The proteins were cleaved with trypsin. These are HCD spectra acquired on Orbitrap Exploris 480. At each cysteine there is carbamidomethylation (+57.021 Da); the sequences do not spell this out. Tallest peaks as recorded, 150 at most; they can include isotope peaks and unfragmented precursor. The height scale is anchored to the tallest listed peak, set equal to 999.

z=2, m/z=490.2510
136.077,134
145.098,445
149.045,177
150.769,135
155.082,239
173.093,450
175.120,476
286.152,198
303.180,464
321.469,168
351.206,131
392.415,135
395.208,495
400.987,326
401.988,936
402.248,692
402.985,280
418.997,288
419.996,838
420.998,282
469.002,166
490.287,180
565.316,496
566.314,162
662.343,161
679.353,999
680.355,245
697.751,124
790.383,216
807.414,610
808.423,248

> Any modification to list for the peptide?
No, none to report.

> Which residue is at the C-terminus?
It is arginine (R).

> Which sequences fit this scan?
ATQNYVQR [high]

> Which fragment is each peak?
679.353 -> y5 | 402.248 -> y3 | 807.414 -> y6 | 565.316 -> y4 | 175.120 -> y1 | 303.180 -> y2 | 173.093 -> b2 | 145.098 -> a2 | 808.423 -> y6 M+1 | 680.355 -> y5 M+1 | 155.082 -> b2-H2O | 790.383 -> y6-NH3 | 286.152 -> y2-NH3 | 136.077 -> Y immonium

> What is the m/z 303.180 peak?
Identity of m/z 303.180: y2 - the last 2 residues (QR), charge 1+.

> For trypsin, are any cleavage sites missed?
No missed sites.

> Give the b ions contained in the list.
b2.